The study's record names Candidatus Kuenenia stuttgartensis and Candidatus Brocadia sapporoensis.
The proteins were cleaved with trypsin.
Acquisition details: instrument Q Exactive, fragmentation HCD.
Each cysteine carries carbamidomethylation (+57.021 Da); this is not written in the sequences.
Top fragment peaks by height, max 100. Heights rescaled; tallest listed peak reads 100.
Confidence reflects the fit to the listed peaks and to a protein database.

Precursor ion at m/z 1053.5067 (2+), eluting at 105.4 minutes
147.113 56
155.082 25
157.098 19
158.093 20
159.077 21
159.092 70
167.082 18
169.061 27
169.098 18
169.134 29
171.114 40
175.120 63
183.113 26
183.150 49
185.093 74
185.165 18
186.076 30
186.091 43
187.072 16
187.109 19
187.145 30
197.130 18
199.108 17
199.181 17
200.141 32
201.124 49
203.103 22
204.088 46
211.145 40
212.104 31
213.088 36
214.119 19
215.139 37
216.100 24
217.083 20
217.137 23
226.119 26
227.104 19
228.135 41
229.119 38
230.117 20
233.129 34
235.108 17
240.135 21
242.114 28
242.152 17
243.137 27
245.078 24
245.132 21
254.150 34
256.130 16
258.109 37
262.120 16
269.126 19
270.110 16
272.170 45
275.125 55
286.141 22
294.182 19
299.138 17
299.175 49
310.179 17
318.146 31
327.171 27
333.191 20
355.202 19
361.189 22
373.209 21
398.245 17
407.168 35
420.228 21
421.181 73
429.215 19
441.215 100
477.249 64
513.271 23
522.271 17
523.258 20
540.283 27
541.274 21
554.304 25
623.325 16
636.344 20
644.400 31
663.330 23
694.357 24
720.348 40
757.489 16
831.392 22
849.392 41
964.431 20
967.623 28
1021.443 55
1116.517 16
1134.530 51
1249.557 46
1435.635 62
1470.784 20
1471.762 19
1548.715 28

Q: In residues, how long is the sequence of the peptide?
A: Number of residues: 19.

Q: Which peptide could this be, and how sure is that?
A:
* GQTTGLIWDLGDEGWGSWK 99%

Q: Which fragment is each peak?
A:
ion	m/z
y1	147.113
a2	158.093
W immonium	159.092
b2-NH3	169.061
b2	186.091
b3-H2O	269.126
b3-NH3	270.110
internal-DLG	286.141
y2	333.191
internal-TTGL	373.209
y3	420.228
y4	477.249
b6-H2O	540.283
b6-NH3	541.274
y5	663.330
y6	720.348
y7	849.392
y8	964.431
y9	1021.443
y10-H2O	1116.517
y10	1134.530
y11	1249.557
y12	1435.635
y13	1548.715

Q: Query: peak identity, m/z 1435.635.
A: m/z 1435.635 represents y12, namely the last 12 residues (WDLGDEGWGSWK), charge 1+.